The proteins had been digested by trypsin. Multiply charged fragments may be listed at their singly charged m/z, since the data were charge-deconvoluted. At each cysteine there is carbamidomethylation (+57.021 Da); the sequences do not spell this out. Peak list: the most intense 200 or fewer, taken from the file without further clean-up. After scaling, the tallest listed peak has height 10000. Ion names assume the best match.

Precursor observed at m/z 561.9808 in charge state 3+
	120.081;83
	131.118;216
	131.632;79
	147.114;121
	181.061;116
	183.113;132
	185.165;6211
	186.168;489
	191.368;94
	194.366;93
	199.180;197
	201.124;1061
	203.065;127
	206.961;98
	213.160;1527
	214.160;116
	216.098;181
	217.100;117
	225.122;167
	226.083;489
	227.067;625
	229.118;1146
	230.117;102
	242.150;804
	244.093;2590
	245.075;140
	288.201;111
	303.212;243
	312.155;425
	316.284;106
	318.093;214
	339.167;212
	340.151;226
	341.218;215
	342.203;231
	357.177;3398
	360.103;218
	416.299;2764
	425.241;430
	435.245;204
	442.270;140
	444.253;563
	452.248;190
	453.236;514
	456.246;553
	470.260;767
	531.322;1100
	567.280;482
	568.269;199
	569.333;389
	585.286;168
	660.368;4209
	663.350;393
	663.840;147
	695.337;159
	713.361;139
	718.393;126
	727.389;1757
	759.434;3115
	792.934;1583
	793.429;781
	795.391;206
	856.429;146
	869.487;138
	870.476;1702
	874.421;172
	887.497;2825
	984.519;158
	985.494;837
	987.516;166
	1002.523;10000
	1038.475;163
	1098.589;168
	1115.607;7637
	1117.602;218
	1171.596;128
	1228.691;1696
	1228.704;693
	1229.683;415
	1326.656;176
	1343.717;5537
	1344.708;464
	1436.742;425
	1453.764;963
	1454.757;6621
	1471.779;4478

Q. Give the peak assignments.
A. y1 (147.11) | a2 (185.17) | a2 isotope (186.17) | int DI-CO (201.12) | b2 (213.16) | int QD-CO (216.10) | int DI (229.12) | int LQ (242.15) | int QD (244.09) | y2 (303.21) | b3 (341.22) | int DII (342.20) | int LQD (357.18) | y3 (416.30) | y7-H2O^2 (435.25) | y7^2 (444.25) | b4 (456.25) | int LQDI (470.26) | y4 (531.32) | b5 (569.33) | y5 (660.37) | y12-H2O^2 (727.39) | y6 (759.43) | y13^2 (792.93) | y13^2 isotope (793.43) | y7-H2O (869.49) | y7-NH3 (870.48) | y7 (887.50) | y8-H2O (984.52) | y8-NH3 (985.49) | y8 (1002.52) | y9-NH3 (1098.59) | y9 (1115.61) | y10 (1228.69) | y11 (1343.72) | y12-H2O (1453.76) | y12-NH3 (1454.76) | y12 (1471.78)

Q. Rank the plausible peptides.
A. VLQDIIDQVEDLRK [near certain]

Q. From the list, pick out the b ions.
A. b2, b3, b4 and b5.

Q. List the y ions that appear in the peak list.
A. y1, y2, y3, y4, y5, y6, y7, y8, y9, y10, y11, y12 and y13.